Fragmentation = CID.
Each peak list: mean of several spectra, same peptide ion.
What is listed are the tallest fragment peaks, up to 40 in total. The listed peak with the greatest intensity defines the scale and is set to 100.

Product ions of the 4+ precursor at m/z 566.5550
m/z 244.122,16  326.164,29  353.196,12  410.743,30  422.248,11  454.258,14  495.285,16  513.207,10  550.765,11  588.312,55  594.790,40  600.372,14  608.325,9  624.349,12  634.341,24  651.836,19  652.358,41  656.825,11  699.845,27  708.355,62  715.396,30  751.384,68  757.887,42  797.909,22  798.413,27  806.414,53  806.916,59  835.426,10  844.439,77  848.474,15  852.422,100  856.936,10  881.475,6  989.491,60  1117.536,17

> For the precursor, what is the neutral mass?
First m/z − 1.00728, then × 4: 2262.191 Da.

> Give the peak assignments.
244.122 int. DK, 326.164 b3+, 454.258 b4+, 495.285 int. PVNLA, 550.765 y8-NH3++, 588.312 y4+, 594.790 y9++, 634.341 b6-H2O+, 652.358 b6+, 699.845 y11-NH3++, 708.355 y11++, 751.384 y5+, 757.887 y12++, 797.909 y13-NH3++, 798.413 y13-NH3++ isotope, 806.414 y13++, 806.916 y13++ isotope, 848.474 b8+, 852.422 y6+, 856.936 y14++, 989.491 y7+, 1117.536 y8+

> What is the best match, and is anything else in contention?
PLDKPTPVNLAQHTYWNLR (confidence 99%)

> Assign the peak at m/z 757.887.
The peak at m/z 757.887 belongs to y12++, i.e. the last 12 residues (VNLAQHTYWNLR), charge 2+.

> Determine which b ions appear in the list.
b3, b4, b6 and b8.